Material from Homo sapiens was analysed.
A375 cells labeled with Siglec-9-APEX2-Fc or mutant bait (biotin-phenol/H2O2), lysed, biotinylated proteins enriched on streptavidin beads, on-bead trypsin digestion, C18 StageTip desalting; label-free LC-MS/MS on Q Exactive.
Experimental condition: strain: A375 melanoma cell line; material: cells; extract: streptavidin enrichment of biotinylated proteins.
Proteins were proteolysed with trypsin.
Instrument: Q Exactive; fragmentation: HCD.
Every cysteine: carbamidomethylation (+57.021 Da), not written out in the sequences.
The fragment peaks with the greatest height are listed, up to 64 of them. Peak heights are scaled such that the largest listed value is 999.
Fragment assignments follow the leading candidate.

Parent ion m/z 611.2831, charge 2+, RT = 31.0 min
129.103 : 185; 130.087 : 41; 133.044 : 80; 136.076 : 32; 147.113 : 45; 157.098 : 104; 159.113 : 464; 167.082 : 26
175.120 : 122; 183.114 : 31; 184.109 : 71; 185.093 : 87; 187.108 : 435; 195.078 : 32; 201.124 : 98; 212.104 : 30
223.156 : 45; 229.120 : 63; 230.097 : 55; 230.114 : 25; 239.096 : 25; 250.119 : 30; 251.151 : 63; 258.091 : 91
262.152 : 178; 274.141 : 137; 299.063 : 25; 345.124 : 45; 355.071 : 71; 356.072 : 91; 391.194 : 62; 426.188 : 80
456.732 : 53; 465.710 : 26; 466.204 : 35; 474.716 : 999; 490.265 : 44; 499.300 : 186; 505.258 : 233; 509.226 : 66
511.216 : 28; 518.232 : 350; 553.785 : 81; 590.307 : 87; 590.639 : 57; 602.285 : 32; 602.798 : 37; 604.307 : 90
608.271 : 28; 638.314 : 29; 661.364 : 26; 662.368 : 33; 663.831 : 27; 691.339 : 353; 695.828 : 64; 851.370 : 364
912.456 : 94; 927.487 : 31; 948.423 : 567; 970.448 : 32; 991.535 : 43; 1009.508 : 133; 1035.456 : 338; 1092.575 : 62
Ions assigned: y1 (175.120), y2 (262.152), y3 (391.194), y4 (490.265), y5 (604.307), y6 (691.339), y7 (851.370), y7 2+ (426.188), y8 (948.423), y8 2+ (474.716), y9 (1035.456), y9 2+ (518.232), b2 (187.108), b3 (274.141), y8-H2O 2+ (465.710), y8-NH3 2+ (466.204), y9-H2O 2+ (509.226), a2 (159.113), internal-SP-CO (157.098), internal-SP-H2O (167.082), internal-SP (185.093), internal-VE-CO (201.124), internal-VE (229.120), internal-PC-CO (230.097), internal-PC (258.091), internal-SPC (345.124), imm(C(cam)) (133.044)
Candidate peptides:
#1 SVSPCSNVESR | 99%
Modified residues: only the fixed ones; Mass error: +5.0 ppm; Intensity explained: 71%; From protein: Serine/arginine repetitive matrix protein 2 (SRRM2, Q9UQ35); Measured neutral mass: 1220.552 Da; Order not fixed by the main ion series: S1-V2